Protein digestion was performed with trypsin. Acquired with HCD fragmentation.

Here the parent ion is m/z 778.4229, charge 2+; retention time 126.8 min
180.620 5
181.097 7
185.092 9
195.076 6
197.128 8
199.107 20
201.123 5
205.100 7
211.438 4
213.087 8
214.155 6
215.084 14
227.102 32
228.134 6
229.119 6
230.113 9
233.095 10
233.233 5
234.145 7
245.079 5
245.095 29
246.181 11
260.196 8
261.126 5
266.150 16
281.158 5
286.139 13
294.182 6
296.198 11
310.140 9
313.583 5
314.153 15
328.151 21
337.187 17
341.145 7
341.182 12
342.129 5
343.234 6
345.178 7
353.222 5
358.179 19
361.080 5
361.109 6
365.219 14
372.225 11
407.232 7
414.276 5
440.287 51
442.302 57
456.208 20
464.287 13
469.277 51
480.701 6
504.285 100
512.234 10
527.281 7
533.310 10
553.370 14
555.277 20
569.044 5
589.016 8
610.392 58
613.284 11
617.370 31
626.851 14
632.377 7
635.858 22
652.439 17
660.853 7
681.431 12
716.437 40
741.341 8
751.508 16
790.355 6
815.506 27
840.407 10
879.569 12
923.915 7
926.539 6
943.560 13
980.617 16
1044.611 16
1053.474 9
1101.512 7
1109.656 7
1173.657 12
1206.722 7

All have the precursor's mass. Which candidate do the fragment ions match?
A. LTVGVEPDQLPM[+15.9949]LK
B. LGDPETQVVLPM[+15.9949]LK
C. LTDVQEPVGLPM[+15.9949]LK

Selected: B, LGDPETQVVLPM[+15.9949]LK. Matched b and y ions stand at 4 for A, 15 for B and 4 for C.

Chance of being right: 99%
Annotation:
y2	260.196
b3	286.139
internal PET-18	310.140
internal PET	328.151
internal DPE	342.129
y3-64	343.234
internal LPM[+15.9949]	358.179
y3	407.232
y4-64	440.287
internal PETQ	456.208
y4	504.285
b5	512.234
y5-64	553.370
internal PETQV	555.277
b6	613.284
y5	617.370
y11-18^2	626.851
y11^2	635.858
y6-64	652.439
y6	716.437
b7	741.341
y7-64	751.508
y7	815.506
b8	840.407
y8-64	879.569
y8-17	926.539
y8	943.560
y9-64	980.617
y9	1044.611
y10-64	1109.656
y10	1173.657